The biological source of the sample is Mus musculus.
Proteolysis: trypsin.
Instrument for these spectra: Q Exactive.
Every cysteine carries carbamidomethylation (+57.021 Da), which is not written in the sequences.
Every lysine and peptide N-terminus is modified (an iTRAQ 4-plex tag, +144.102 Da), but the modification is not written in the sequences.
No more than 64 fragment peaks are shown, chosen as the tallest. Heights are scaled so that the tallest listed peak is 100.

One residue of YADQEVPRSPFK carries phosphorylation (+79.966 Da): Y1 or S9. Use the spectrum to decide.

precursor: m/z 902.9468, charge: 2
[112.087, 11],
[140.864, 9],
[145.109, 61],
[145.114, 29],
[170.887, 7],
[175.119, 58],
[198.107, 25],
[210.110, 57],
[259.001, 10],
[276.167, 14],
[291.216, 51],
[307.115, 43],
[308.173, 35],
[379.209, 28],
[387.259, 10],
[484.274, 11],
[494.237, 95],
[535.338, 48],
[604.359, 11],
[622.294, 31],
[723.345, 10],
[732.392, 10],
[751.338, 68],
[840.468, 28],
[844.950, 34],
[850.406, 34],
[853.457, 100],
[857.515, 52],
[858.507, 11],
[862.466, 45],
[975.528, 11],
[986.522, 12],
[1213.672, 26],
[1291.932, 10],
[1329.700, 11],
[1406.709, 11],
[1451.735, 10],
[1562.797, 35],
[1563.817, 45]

S9 bears the modification, and the peptide is YADQEVPRS[Phospho]PFK. The site that agrees with b1 at 308.173, b3 at 494.237 and b5 at 751.338 is S9 and not Y1.

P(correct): 99%
Matched peaks: imm R-NH3 at 112.09; whole tag at 145.11; y1 at 291.22; b1 at 308.17; b2 at 379.21; b3 at 494.24; y3 at 535.34; y4-H3PO4 at 604.36; b4 at 622.29; a5 at 723.35; b5 at 751.34; b6 at 850.41; y6-H3PO4 at 857.52; y9-H3PO4 at 1213.67